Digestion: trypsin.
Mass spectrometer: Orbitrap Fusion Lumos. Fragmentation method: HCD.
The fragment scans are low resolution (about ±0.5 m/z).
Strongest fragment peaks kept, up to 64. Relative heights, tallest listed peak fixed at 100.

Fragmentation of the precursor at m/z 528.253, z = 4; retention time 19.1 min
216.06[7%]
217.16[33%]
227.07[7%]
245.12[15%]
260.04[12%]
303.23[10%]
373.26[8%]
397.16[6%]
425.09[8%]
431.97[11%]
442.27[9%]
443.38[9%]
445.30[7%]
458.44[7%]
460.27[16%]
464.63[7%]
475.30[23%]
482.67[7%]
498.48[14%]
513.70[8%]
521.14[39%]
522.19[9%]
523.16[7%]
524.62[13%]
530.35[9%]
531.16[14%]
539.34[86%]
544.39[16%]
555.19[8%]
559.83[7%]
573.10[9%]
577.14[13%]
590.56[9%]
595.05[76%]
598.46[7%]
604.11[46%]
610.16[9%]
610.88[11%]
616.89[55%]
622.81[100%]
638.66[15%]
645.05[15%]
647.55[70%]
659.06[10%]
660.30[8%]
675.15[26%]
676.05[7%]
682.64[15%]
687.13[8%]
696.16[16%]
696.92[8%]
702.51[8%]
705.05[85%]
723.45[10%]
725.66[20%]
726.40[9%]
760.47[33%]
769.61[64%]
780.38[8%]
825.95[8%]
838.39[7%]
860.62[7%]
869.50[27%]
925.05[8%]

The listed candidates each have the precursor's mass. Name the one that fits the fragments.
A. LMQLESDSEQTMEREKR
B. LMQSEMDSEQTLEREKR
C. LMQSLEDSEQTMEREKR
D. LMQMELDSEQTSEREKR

Final answer: C, LMQSLEDSEQTMEREKR.

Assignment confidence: 99%
Fragment matches:
- y2, 303.23
- y7^2, 475.30
- y8^2, 539.34
- y9^2, 604.11
- y10^2, 647.55
- y11^2, 705.05
- y12^2, 769.61
- y13^2, 825.95
- y14^2, 869.50
- b2, 245.12
- b3, 373.26
- b4, 460.27
- b6, 702.51
- y14-H2O^2, 860.62
- b2-H2O, 227.07
- b4-H2O, 442.27
- b5-H2O, 555.19
- a2, 217.16
- y15^3 or b11-H2O^2, 622.81